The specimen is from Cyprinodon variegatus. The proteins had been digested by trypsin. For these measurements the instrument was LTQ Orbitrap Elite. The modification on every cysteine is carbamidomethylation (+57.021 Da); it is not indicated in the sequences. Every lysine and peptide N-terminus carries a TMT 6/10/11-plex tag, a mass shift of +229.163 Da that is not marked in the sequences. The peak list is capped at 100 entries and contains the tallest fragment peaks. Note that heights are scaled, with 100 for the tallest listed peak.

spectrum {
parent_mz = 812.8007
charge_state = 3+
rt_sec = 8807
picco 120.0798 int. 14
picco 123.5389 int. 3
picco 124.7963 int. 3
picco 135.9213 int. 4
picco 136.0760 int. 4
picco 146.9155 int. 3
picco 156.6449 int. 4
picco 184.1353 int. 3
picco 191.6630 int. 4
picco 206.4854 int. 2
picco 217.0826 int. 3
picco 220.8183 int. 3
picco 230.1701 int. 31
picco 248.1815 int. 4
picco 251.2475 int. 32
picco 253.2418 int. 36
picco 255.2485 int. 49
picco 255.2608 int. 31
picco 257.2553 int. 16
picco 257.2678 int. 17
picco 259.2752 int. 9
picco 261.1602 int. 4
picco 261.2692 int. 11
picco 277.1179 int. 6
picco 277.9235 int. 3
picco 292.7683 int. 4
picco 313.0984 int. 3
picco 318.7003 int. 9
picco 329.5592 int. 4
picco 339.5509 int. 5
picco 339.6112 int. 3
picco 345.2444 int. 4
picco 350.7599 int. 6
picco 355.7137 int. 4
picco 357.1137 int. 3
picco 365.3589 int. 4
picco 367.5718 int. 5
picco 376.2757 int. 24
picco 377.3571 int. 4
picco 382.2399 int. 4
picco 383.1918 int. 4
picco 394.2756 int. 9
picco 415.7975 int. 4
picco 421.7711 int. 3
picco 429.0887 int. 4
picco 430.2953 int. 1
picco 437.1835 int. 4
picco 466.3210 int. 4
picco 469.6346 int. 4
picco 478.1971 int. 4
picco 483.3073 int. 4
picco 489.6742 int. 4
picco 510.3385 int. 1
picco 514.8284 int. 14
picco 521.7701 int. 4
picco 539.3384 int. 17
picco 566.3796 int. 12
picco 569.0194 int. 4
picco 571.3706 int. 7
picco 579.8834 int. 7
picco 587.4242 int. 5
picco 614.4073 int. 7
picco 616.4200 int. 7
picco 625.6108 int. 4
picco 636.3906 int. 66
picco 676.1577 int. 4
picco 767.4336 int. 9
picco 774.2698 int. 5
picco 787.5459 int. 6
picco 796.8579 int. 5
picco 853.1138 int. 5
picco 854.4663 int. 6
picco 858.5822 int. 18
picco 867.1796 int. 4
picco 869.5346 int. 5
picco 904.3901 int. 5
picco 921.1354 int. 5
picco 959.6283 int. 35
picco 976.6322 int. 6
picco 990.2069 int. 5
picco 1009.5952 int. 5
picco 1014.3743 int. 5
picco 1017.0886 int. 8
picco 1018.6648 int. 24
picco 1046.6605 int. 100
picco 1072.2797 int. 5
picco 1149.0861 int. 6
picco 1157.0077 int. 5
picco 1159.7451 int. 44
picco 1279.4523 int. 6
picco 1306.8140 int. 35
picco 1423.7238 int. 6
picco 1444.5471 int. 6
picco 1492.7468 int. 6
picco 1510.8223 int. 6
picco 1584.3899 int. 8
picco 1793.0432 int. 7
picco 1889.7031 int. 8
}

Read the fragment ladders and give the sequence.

Since the precursor at m/z 812.8007 has charge 3+, its neutral mass is 2435.380 Da.

Reading from the C-terminal end, the y series starts at water plus a proton (19.018):
y1 376.2757: +357.2579 = K(+229.16)
y2 539.3384: +163.0627 = Y
y3 636.3906: +97.0522 = P
y4 767.4336: +131.0430 = M
y5 854.4663: +87.0327 = S
Subtracting the last y ion from MH+: 1581.92 = a stretch that the mass alone does not identify

b ladder, starting at 1.007 for a proton, read from the N-terminus:
b1 587.4242: +586.4169 = K(+229.16) with the terminal +229.16
b3 787.5459: +200.1217 = a gap (could be L/I + S, or T + V, in either order)
b4 858.5822: +71.0363 = A
b5 959.6283: +101.0461 = T
b6 1046.6605: +87.0322 = S
b7 1159.7451: +113.0846 = L/I
b8 1306.8140: +147.0689 = F

b 1306.8140 plus y 854.4663 differs from the neutral mass plus two protons by 276.11 = a gap (could be E + F, in either order)

Partial sequence: K[gap 200.1217]ATSLF[gap 276.11]SMPYK. Read L as L or I.

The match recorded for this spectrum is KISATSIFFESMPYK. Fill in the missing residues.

- IS: calculated 200.116, observed 200.1217
- FE: calculated 276.111, observed 276.11
The peptide's calculated mass is 2435.374 Da.

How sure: firm, 99%
Fragment annotation: F immonium (120.08) | Y immonium (136.08) | internal-ES (217.08) | intact tag (230.17) | internal-IF (261.16) | internal-FE (277.12) | y3^2 (318.70) | b2^2 (350.76) | y1 (376.28) | b3^2 (394.28) | b6-H2O^2 (514.83) | y2 (539.34) | b7-H2O^2 (571.37) | b1 (587.42) | y3 (636.39) | y4 (767.43) | b3 (787.55) | y5 (854.47) | b4 (858.58) | b5 (959.63) | a6 (1018.66) | b6 (1046.66) | b7 (1159.75) | b8 (1306.81)